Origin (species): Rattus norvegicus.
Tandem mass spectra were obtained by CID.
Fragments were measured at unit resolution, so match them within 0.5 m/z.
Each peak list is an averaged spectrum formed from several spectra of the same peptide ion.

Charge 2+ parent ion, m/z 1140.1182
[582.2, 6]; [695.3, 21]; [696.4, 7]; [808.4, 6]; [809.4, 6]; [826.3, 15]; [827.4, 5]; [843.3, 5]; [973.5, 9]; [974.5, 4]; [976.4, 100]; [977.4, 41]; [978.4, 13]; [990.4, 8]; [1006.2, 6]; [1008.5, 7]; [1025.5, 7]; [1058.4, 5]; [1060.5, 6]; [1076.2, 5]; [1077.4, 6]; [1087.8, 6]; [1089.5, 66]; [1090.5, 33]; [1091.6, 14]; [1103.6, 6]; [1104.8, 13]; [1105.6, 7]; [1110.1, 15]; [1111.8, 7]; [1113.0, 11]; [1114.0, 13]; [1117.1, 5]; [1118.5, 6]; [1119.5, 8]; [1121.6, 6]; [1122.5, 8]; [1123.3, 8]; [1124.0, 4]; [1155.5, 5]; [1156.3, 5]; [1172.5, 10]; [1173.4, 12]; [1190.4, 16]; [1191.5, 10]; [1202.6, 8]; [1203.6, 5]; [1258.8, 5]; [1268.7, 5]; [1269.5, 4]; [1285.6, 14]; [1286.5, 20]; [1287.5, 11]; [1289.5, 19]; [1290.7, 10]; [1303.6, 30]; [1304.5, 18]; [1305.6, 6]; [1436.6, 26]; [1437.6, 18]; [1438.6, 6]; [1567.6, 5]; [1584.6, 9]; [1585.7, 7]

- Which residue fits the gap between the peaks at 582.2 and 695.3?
  Gap 113.1: leucine or isoleucine (L/I), residue mass 113.1.

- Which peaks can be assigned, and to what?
  y5+ (582.2), y6+ (695.3), y7+ (808.4), y9+ (976.4), y10+ (1089.5), y11+ (1202.6), y12+ (1289.5), y13+ (1436.6), b8+ (843.3), b9+ (990.4), b10+ (1077.4), b11+ (1190.4), b12+ (1303.6), b8-NH3+ (826.3), b9-NH3+ (973.5), b10-NH3+ (1060.5), b11-H2O+ (1172.5), b12-H2O+ (1285.6), b12-NH3+ (1286.5), y6+ isotope (696.4), b8-NH3+ isotope (827.4), b9-NH3+ isotope (974.5), y9+ isotope (977.4), y10+ isotope (1090.5), b11+ isotope (1191.5), y11+ isotope (1203.6), b12-NH3+ isotope (1287.5), y12+ isotope (1290.7), b12+ isotope (1304.5), y13+ isotope (1437.6)

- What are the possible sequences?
  GALLFNNIFSILPAILMGC(cam)SK
Confidence in the match: 0.99

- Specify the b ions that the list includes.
  b8, b9, b10, b11 and b12.